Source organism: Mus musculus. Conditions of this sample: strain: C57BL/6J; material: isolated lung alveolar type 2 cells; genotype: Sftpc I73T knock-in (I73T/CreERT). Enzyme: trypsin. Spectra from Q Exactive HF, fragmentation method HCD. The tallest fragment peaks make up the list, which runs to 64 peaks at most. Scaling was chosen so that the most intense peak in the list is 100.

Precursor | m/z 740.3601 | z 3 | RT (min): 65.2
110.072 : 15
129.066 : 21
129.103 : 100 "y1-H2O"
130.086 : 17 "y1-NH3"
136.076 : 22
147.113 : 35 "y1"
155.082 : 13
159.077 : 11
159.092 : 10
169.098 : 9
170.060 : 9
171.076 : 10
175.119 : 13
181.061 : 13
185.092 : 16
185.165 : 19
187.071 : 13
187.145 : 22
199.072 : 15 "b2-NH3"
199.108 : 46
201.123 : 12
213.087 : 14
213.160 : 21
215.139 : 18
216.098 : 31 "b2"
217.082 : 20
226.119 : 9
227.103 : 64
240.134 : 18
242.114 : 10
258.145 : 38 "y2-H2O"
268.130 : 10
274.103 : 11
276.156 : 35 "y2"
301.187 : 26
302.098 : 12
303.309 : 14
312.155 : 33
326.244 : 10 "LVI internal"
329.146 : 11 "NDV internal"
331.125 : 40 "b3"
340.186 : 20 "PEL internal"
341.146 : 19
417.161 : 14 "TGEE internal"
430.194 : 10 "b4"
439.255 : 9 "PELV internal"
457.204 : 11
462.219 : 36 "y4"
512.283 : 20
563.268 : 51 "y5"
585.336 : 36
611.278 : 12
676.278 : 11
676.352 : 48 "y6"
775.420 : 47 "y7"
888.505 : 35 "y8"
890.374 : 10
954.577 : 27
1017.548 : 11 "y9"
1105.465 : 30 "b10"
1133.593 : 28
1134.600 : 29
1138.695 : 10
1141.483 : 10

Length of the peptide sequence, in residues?
Residue count: 20.

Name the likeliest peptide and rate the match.
TNDVKDSETDPELVITGEEK
Confidence in the match: near certain

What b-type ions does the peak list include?
b2, b3, b4 and b10.

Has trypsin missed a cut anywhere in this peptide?
1 missed: after K5.

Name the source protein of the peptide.
Transport and Golgi organization protein 1 homolog (Mia3, Q8BI84), residues 435 to 454.